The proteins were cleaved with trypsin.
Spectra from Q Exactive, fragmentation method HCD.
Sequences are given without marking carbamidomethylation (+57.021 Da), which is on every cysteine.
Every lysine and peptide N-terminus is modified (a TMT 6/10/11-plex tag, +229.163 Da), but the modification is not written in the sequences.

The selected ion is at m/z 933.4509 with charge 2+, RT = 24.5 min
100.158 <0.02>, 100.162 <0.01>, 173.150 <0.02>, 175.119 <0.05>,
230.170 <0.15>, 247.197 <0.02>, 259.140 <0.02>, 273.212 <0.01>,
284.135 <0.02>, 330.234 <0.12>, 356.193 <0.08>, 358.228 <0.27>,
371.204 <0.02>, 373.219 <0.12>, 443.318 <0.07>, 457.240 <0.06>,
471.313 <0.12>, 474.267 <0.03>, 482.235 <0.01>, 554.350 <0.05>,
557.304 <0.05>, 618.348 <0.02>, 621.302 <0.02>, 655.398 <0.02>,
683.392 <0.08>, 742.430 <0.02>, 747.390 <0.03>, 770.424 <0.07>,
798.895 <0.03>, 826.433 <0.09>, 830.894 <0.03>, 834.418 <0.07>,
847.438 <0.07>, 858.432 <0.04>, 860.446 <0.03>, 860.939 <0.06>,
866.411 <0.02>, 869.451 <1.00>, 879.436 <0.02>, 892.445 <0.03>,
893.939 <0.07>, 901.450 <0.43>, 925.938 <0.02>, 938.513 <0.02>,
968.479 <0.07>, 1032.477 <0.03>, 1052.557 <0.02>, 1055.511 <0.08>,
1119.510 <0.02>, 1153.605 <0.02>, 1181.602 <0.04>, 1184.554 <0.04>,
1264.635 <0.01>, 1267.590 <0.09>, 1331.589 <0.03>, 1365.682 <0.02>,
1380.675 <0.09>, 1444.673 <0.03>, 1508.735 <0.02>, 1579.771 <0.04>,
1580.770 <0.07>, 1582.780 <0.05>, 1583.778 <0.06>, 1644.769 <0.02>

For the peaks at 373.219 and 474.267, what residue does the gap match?
A difference of 101.048 is observed; it matches threonine (T), residue mass 101.048.

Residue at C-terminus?
Arginine, written R.

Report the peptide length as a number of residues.
A total of 14 residues.

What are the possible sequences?
QLM(+15.99)ESPANEM(+15.99)TPTR, firm

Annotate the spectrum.
901.450	parent-CH4SO²⁺
358.228	b1
230.170	cleaved tag
373.219	y3
330.234	a1
471.313	b2
356.193	y3-NH3
683.392	b4-CH4SO
1055.511	y10-CH4SO
968.479	y9-CH4SO
770.424	b5-CH4SO
834.418	b5
443.318	a2
457.240	y4-NH3
175.119	y1
554.350	b3-CH4SO
557.304	y5-CH4SO
1184.554	y11-CH4SO
1181.602	b9-CH4SO
1032.477	y9
474.267	y4
1444.673	y13-CH4SO
1331.589	y12-CH4SO
747.390	b4
1052.557	b8-CH4SO
259.140	y2-NH3
1119.510	y10
938.513	b7-CH4SO
621.302	y5
618.348	b3

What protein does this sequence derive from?
Cytosol aminopeptidase (Lap3, Q68FS4), residues 201 to 214.